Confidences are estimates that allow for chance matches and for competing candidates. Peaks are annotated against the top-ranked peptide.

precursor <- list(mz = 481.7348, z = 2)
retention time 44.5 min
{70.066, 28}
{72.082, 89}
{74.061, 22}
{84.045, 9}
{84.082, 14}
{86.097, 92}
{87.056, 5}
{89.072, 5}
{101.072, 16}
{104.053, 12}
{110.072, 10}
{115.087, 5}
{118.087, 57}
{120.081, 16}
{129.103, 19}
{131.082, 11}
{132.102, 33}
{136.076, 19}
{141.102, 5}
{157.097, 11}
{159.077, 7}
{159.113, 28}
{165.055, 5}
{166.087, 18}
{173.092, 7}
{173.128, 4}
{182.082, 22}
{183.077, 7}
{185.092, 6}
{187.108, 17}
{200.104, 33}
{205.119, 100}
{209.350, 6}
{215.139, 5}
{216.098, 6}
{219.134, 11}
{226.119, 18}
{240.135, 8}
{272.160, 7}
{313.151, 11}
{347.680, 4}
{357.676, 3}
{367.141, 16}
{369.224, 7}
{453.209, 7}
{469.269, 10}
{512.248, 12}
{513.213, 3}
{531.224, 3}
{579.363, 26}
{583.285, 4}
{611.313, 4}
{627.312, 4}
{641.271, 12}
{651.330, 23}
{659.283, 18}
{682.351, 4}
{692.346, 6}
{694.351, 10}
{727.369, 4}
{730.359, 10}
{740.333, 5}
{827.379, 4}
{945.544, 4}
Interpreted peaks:
118.087: y1
205.119: y2
659.283: b7
187.108: y2-18
641.271: b7-18
740.333: b8-18
827.379: b9-18
216.098: internal GTG
313.151: internal PQS
70.066: immonium P
72.082: immonium V
74.061: immonium T
84.045: immonium Q-17
101.072: immonium Q
104.053: immonium M
Leading candidate: MPQSGTGVSV
Est. probability: 0.90
Explained intensity: 40%
Bond coverage: 3 of 9
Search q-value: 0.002
Source protein: 26S proteasome non-ATPase regulatory subunit 14 (PSMD14, O00487)
Protein positions: 75-84
Measured neutral mass: 961.455 Da

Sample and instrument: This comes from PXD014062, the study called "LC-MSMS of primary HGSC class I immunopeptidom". The sample was sourced from Homo sapiens. The sample: material: ovarian tumor tissue; clinical group: high-grade serous ovarian carcinoma; extract: MHC class I immunoprecipitated peptides (W6/32). Undigested sample; no protease applied. MS instrument: Q Exactive HF.